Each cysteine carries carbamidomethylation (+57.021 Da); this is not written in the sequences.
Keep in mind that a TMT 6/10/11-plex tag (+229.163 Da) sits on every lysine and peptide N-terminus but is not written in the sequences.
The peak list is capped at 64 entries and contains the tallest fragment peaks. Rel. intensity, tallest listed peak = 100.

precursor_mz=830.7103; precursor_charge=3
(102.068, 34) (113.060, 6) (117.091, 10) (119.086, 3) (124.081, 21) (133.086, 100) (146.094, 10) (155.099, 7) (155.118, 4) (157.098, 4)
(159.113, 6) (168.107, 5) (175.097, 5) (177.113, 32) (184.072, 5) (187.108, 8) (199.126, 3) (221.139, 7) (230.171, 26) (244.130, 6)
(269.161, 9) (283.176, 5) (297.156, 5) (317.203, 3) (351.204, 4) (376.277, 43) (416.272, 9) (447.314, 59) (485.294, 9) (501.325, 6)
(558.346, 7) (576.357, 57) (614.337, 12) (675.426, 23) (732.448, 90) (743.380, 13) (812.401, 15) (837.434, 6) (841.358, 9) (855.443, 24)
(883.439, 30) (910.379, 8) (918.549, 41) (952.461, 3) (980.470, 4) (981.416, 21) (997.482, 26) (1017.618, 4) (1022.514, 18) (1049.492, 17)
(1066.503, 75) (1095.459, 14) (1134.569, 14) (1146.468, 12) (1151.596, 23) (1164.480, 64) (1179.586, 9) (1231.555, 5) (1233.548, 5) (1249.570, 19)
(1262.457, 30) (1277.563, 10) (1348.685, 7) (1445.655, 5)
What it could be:
#1 SVS(+79.97)EES(+79.97)ANS(+79.97)LVSVGVEAK (confident)
Modified residues: phosphorylation on S3, phosphorylation on S6 and phosphorylation on S9
Molecular formula: C90[13C]8H169N22[15N]2O44P3
Theoretical neutral mass: 2489.1146 Da
Error: -2.2 ppm
Order not fixed by the main ion series: S3-E5, S6-L10, S12-V13
Fragment matches:
ion	m/z
y1	376.277
y2	447.314
y3	576.357
y4	675.426
y5	732.448
y7	918.549
y8	1017.618
b1	317.203
b2	416.272
b5	841.358
y3-H2O	558.346
b3-H3PO4	485.294
b4-H3PO4	614.337
b5-H3PO4	743.380
b6-H3PO4	910.379
b7-H3PO4	981.416
b8-H3PO4	1095.459
b9-H3PO4	1262.457
internal SVG	244.130
whole tag	230.171

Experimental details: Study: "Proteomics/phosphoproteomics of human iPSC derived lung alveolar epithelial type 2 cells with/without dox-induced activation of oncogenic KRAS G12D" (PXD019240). Sample: Homo sapiens. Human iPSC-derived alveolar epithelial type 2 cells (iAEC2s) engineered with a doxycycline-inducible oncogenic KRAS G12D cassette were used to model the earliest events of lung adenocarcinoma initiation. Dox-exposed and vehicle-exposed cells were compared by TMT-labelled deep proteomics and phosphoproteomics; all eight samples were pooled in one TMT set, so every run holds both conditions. The sample: strain: iPSC line with NKX2-1 GFP and SFTPC tdTomato reporters; material: iPSC-derived alveolar epithelial type 2 cells; genotype: doxycycline-inducible KRAS G12D in AAVS1; extract: phosphopeptide enrichment; tmt mix: doxycycline vs vehicle. The enzyme used for digestion was trypsin. The measurements were made on Q Exactive HF-X. Fragments with a clear isotope pattern were recalculated as singly charged ions.